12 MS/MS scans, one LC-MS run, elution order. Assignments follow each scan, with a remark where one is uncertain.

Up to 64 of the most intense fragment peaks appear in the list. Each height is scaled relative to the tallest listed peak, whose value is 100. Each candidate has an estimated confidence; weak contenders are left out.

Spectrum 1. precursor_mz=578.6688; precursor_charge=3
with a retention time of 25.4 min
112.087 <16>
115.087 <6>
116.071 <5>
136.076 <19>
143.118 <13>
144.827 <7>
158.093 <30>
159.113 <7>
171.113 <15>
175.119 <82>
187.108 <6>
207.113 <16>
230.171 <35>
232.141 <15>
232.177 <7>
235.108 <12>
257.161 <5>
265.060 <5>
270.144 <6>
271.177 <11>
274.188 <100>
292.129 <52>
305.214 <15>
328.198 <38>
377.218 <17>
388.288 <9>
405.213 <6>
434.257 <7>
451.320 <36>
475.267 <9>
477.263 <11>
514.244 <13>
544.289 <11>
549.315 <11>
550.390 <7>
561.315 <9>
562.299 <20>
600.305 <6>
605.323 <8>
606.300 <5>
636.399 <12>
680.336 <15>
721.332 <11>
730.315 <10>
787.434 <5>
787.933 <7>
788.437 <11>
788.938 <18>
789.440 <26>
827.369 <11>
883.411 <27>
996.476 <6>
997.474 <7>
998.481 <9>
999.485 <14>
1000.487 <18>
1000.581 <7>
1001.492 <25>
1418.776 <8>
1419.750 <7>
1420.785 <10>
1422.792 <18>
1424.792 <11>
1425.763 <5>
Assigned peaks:
y1 +K[TMTpro]	451.32
b3 +[TMTpro]-GED	606.30
b4 +D	721.33
tag ion	305.21
Plausible peptides:
1. [TMTpro]-GEDDEK[TMTpro]K[TMTpro] as its M+1 isotope	0.45

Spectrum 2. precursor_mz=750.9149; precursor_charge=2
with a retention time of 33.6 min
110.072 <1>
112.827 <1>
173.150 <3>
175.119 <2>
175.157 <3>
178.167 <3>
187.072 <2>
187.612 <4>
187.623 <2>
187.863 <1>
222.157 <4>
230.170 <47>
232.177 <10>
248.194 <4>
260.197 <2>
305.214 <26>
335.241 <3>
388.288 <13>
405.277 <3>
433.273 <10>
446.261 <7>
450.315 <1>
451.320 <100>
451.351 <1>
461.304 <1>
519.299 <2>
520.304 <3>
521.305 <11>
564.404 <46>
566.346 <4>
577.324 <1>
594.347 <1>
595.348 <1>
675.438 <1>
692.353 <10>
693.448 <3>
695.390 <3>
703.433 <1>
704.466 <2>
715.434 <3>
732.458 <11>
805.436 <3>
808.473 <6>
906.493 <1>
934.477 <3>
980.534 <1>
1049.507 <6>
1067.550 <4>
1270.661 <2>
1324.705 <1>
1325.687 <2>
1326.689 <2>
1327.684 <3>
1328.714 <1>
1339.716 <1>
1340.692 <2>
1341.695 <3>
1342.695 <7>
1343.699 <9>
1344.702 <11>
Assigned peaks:
y1 +K[TMTpro]	451.32
y2 +D	566.35
y3 +E	695.39
y4 +L	808.47
y7 +SGD	1067.55
b1 +[TMTpro]-Q	433.27
b2 +S	520.30
b3 +G	577.32
b4 +D	692.35
b5 +L	805.44
b6 +E	934.48
b7 +D	1049.51
a1	405.28
tag ion	305.21
b2 M+1	521.31
Plausible peptides:
1. [TMTpro]-QSGDLEDK[TMTpro] as its M+1 isotope	0.99
PTMs: a TMTpro tag on the N-terminus and a TMTpro tag on K8 | Molecular formula: C51[13C]14H108N12[15N]4O23

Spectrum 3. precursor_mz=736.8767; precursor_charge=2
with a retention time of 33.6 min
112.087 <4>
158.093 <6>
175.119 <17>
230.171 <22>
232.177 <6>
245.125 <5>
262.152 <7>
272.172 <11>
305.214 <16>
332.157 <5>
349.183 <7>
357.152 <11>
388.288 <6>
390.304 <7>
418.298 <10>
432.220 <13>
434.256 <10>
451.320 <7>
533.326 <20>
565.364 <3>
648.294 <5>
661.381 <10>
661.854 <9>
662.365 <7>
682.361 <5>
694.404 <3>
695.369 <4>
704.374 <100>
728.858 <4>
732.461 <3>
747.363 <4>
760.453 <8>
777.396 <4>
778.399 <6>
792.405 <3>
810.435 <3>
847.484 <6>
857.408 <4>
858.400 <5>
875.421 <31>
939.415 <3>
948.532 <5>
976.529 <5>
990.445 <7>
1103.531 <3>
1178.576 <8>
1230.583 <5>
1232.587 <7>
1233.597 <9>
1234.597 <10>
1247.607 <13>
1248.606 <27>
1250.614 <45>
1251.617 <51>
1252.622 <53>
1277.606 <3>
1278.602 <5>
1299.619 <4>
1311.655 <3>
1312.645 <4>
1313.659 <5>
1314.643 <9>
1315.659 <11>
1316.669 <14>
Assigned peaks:
y1 +R	175.12
y2 +S	262.15
y3 +S	349.18
y8	939.42
b1 +[TMTpro]-L	418.30
b2 +D	533.33
b3 +Q	661.38
b4 +V	760.45
b5 +S	847.48
b6 +E	976.53
y1-17	158.09
y2-17	245.13
y3-17	332.16
y4-64	432.22
y6-64	648.29
y7-64	747.36
y8-64	875.42
y9-64	990.45
a1	390.30
a4	732.46
a6	948.53
prec-64^2	704.37
immonium R-17	112.09
tag ion	305.21
Plausible peptides:
1. [TMTpro]-LDQVSEM[Oxidation]SSR as its M+1 isotope	0.99
PTMs: a TMTpro tag on the N-terminus and oxidation on M7 | Molecular formula: C53[13C]7H103N15[15N]2O23S

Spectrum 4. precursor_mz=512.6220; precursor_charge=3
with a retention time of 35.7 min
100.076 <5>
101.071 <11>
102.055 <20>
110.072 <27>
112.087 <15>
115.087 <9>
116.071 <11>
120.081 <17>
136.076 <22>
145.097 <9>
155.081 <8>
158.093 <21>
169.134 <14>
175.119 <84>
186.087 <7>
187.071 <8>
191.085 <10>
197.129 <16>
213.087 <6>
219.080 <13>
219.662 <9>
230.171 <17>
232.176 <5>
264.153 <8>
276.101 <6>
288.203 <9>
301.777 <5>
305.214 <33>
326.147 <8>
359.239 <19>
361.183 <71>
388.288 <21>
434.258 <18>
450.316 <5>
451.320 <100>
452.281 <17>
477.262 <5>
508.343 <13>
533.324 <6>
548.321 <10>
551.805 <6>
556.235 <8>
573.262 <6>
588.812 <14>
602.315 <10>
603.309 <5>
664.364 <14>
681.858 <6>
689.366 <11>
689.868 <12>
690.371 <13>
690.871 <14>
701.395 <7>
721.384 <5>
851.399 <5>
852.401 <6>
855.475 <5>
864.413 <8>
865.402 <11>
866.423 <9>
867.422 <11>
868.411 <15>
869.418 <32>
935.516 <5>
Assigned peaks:
y1 +R	175.12
y2 +L	288.20
y3 +A	359.24
y5 +ED	603.31
b1 +[TMTpro]-E	434.26
b7^2	588.81
y1-17	158.09
y7-17	855.48
immonium Q	101.07
immonium E	102.06
immonium R-17	112.09
tag ion	305.21
Plausible peptides:
1. [TMTpro]-ETQLREDALR as its M+1 isotope	0.99
PTMs: a TMTpro tag on the N-terminus | Molecular formula: C58[13C]7H112N18[15N]2O22

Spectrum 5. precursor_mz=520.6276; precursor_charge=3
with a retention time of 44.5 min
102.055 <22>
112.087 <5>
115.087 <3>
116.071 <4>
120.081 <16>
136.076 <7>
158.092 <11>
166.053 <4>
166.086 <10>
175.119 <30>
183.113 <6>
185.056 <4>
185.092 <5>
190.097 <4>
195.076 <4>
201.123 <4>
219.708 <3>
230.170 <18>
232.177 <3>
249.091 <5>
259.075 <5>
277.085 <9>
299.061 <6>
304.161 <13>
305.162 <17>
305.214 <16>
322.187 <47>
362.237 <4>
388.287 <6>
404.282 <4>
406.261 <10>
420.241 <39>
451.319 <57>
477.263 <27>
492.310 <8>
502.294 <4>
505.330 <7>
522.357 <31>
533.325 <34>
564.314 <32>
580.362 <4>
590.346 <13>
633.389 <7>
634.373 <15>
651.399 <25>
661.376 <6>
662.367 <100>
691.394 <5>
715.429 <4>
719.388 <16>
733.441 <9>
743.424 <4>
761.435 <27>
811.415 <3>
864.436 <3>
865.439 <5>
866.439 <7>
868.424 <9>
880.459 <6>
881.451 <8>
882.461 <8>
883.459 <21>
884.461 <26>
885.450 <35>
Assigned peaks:
y1 +K[TMTpro]	451.32
y2 +A	522.36
y3 +E	651.40
b1 +[TMTpro]-D	420.24
b2 +I	533.33
b3 +E	662.37
b4 +V	761.44
y3-18	633.39
b4-18	743.42
a2	505.33
a3	634.37
a4	733.44
immonium E	102.06
tag ion	305.21
Plausible peptides:
1. [TMTpro]-DIEVM[Oxidation]EAK[TMTpro] as its M+1 isotope	0.99
PTMs: a TMTpro tag on the N-terminus, oxidation on M5 and a TMTpro tag on K8 | Molecular formula: C55[13C]14H117N11[15N]4O22S

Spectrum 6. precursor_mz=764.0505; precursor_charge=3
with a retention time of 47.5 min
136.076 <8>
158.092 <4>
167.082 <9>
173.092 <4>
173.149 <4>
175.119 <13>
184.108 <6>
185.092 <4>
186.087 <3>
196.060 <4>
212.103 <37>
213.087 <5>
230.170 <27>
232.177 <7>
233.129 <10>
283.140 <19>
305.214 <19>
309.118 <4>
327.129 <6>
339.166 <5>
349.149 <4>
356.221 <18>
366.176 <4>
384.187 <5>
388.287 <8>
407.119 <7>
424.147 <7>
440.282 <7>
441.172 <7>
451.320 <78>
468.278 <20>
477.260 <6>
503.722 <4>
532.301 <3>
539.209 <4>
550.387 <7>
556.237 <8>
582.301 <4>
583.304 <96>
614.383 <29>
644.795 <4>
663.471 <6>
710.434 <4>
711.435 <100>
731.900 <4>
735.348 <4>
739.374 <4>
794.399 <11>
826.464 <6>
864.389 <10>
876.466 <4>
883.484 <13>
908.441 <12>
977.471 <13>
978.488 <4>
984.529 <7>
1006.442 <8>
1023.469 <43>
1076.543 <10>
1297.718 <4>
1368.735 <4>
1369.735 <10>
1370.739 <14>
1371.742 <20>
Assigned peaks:
y1 +K[TMTpro]	451.32
y2 +Y	614.38
y3 +P	711.44
y3^2	356.22
y4 +D	826.46
y5 +G	883.48
y6 +T	984.53
b1 +[TMTpro]-Y	468.28
b2 +D	583.30
b4 +PN	794.40
b5 +N	908.44
b6 +D	1023.47
b6-17	1006.44
a1	440.28
internal NA-28	158.09
internal AT	173.09
internal PN-28	184.11
internal DP-28	185.09
internal NA	186.09
internal PN	212.10
internal DP	213.09
internal PNA	283.14
internal DPN	327.13
internal PNAT	384.19
internal DPNN	441.17
internal PNATGD	556.24
immonium Y	136.08
tag ion	305.21
Plausible peptides:
1. [TMTpro]-YDPNNDPNATGDPYK[TMTpro] as its M+1 isotope	0.98
PTMs: a TMTpro tag on the N-terminus and a TMTpro tag on K15 | Molecular formula: C88[13C]14H151N21[15N]4O34

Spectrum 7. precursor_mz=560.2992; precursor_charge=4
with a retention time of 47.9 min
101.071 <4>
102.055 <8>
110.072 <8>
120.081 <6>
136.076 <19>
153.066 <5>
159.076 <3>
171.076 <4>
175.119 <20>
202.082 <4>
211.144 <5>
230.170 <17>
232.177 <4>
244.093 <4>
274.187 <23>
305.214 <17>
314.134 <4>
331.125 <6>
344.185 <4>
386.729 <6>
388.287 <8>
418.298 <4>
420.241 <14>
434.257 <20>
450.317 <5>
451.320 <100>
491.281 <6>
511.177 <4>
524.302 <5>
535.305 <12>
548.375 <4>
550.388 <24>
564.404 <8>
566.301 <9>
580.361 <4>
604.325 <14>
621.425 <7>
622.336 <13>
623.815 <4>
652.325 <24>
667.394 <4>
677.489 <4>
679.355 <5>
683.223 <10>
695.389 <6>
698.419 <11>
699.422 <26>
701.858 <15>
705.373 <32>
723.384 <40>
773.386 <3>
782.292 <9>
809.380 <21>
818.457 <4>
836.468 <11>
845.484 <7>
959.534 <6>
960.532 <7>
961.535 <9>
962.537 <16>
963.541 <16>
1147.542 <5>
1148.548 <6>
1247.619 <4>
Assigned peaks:
y1 +K[TMTpro]	451.32
y2 +V	550.39
y3 +A	621.43
y9^2	623.82
y10^2 +G	652.33
y11^2 +V	701.86
b1 +[TMTpro]-E	434.26
b2 +T	535.31
b3 +S	622.34
b4 +T	723.38
b5 +I	836.47
b3-18	604.33
b4-18	705.37
b5-18	818.46
a4	695.39
internal QD	244.09
immonium Q	101.07
immonium E	102.06
tag ion	305.21
Plausible peptides:
1. [TMTpro]-ETSTIVGDGSTQDAVK[TMTpro] + a sodium ion in place of a proton (+21.982 Da) (site open)	0.90

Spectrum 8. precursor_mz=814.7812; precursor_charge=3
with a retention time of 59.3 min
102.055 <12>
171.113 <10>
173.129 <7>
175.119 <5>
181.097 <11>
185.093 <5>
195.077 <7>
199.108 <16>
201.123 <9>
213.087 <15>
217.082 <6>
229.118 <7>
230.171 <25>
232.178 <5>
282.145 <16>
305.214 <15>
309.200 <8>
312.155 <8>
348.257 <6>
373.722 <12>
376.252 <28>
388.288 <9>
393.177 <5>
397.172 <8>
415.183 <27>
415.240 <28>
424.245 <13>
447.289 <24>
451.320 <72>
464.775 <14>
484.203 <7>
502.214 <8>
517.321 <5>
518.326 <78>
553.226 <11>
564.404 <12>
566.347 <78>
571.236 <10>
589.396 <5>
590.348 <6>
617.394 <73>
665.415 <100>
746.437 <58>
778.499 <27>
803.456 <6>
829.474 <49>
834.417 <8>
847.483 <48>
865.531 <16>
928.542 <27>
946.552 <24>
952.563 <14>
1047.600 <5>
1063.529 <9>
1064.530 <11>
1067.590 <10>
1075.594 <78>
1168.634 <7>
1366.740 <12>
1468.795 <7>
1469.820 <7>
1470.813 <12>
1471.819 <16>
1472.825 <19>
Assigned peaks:
y1 +K[TMTpro]	451.32
y2 +D	566.35
y3 +V	665.42
y4 +I	778.50
y5 +S	865.53
y6 +S	952.56
y7 +D	1067.59
y8 +T	1168.63
y10 +PT	1366.74
b1 +[TMTpro]-A	376.25
b2 +A	447.29
b3 +A	518.33
b4 +V	617.39
b5 +E	746.44
b6 +T	847.48
b7 +V	946.55
b8 +E	1075.59
b6-18	829.47
b7-18	928.54
a1	348.26
a4	589.40
a8	1047.60
internal AV	171.11
internal TV-28	173.13
internal PT-18	181.10
internal PT	199.11
internal TV	201.12
internal TD	217.08
internal VE	229.12
internal PTTD	415.18
internal PTTDS	502.21
immonium E	102.06
tag ion	305.21
Plausible peptides:
1. [TMTpro]-AAAVETVEPTTDSSIVDK[TMTpro] as its M+1 isotope	0.99
PTMs: a TMTpro tag on the N-terminus and a TMTpro tag on K18 | Molecular formula: C93[13C]14H179N21[15N]4O38

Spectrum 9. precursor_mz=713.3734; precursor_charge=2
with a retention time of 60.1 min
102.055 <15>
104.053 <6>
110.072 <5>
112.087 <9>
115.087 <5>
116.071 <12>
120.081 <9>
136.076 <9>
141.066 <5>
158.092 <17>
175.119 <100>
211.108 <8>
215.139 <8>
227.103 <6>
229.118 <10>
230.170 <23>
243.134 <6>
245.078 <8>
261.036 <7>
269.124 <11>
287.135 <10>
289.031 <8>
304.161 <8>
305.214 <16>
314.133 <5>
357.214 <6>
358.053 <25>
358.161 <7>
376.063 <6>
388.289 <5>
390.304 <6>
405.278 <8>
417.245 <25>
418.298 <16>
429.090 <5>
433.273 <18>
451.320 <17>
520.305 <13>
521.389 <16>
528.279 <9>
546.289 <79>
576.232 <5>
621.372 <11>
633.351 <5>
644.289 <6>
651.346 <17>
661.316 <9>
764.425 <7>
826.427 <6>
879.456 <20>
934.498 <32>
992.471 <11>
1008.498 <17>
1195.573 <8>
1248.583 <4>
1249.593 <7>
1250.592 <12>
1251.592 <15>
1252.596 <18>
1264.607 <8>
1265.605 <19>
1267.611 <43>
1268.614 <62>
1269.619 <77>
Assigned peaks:
y1 +R	175.12
y2 +E	304.16
y3 +I	417.25
y4 +E	546.29
y5 +D	661.32
y8 +SML	992.47
b1 +[TMTpro]-Q	433.27
b2 +S	520.31
b3 +M	651.35
b4 +L	764.43
b5 +D	879.46
b6 +E	1008.50
y1-17	158.09
y2-17	287.14
y4-18	528.28
y5-17	644.29
a1	405.28
internal LDE	358.16
immonium E	102.06
immonium M	104.05
immonium R-17	112.09
tag ion	305.21
Plausible peptides:
1. [TMTpro]-QSMLDEIER as its M+1 isotope	0.99
PTMs: a TMTpro tag on the N-terminus | Molecular formula: C53[13C]7H102N14[15N]2O21S

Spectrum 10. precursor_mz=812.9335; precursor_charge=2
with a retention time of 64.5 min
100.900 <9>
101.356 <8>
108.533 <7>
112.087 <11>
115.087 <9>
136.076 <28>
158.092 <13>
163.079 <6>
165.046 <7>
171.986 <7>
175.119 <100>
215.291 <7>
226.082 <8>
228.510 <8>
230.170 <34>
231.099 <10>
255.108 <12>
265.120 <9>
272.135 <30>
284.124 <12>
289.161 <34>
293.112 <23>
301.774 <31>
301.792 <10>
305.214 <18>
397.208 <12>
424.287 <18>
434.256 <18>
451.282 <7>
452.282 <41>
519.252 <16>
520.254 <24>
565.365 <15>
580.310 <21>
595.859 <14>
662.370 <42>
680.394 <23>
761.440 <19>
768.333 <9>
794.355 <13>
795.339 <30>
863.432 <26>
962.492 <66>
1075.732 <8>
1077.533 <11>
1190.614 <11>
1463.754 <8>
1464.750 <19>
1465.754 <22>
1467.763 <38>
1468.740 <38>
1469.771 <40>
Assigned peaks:
y1 +R	175.12
y4 +IYE	580.31
y7 +PGE	863.43
y8 +V	962.49
y9 +D	1077.53
y10 +L	1190.61
b1 +[TMTpro]-E	434.26
b3 +LD	662.37
b4 +V	761.44
y1-17	158.09
internal PGE	284.12
internal PGEI	397.21
immonium R-17	112.09
immonium Y	136.08
tag ion	305.21
Plausible peptides:
1. [TMTpro]-ELDVPGEIYER as its M+1 isotope	0.50
2. [TMTpro]-EIDVPGEIYER as its M+1 isotope	0.50
Mass alone cannot separate the I and L versions.

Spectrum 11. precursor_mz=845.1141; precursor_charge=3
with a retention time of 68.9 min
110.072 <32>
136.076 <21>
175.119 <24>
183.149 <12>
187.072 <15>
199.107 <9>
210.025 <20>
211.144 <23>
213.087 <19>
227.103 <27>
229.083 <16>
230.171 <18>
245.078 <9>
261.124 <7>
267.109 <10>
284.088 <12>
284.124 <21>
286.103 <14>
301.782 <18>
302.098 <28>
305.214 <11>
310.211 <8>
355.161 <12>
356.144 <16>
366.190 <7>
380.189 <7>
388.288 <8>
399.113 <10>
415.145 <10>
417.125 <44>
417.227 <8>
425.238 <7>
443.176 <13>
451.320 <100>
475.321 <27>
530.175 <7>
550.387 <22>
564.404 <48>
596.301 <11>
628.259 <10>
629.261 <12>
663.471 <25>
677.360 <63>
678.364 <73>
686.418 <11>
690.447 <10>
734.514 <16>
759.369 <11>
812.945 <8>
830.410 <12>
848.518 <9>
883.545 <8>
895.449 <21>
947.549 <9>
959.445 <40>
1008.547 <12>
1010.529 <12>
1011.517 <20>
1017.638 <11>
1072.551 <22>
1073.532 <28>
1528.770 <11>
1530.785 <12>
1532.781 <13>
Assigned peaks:
y1 +K[TMTpro]	451.32
y2 +L	564.40
y3 +V	663.47
y4 +A	734.51
y7 +PDA	1017.64
b3 +[TMTpro]-SM[Oxidation]G	596.30
b4 +Y	759.37
b5 +A	830.41
b6 +E	959.45
b7 +L	1072.55
b6-64	895.45
internal PDA	284.12
internal PDAA	355.16
internal PEE	356.14
internal PEES	443.18
immonium Y	136.08
tag ion	305.21
Plausible peptides:
1. [TMTpro]-SM[Oxidation]GYAELPEESPDAAVLK[TMTpro] as its M+2 isotope	0.99
PTMs: a TMTpro tag on the N-terminus, oxidation on M2 and a TMTpro tag on K18 | Molecular formula: C99[13C]14H181N21[15N]4O37S

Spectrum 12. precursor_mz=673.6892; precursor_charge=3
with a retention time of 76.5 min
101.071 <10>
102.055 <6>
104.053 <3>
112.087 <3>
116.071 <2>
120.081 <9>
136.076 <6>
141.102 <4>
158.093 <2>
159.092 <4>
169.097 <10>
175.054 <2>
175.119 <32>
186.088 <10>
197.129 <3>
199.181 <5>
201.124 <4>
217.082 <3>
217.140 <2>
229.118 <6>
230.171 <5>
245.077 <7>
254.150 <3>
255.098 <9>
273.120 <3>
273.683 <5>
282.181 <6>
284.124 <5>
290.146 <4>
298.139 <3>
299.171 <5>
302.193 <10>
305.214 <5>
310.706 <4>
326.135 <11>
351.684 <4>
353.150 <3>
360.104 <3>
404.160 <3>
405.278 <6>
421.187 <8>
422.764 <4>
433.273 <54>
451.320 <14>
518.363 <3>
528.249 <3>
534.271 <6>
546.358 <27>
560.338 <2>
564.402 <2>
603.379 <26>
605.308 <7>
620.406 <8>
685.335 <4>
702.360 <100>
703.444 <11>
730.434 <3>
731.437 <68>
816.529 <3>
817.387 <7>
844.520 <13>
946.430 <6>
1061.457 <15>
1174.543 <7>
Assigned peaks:
y1 +R	175.12
y2 +D	290.15
y3 +M	421.19
y4 +L	534.27
y5 +A	605.31
y6 +P	702.36
y6^2	351.68
y7 +D	817.39
y8 +E	946.43
y9 +D	1061.46
y10 +L	1174.54
b1 +[TMTpro]-Q	433.27
b2 +L	546.36
b3 +G	603.38
b4 +Q	731.44
b5 +L	844.52
y1-17	158.09
y2-17	273.12
y3-17	404.16
y6-17	685.34
a1	405.28
a2	518.36
a4	703.44
a5	816.53
internal PA-28	141.10
internal PA	169.10
internal GQ	186.09
internal LD-28	201.12
internal DE-28	217.08
internal LD	229.12
internal DE	245.08
internal PAL	282.18
internal DPA	284.12
internal LGQ	299.17
internal DED	360.10
internal PALMD	528.25
immonium Q	101.07
immonium E	102.06
immonium M	104.05
immonium R-17	112.09
tag ion	305.21
Plausible peptides:
1. [TMTpro]-QLGQLLDEDPALMDR as its M+1 isotope	0.99
PTMs: a TMTpro tag on the N-terminus | Molecular formula: C80[13C]7H145N21[15N]2O29S

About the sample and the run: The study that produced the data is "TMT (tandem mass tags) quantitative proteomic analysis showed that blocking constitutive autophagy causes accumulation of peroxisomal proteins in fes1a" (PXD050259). This sample is of Arabidopsis thaliana origin. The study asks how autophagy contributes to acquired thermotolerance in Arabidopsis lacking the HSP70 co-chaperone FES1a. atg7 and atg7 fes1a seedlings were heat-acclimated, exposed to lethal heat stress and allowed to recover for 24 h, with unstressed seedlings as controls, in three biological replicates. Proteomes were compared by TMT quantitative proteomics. Experimental condition: material: seedlings; medium: MS solid medium. Digestion protease: trypsin. MS instrument: Q Exactive HF | fragmentation: HCD.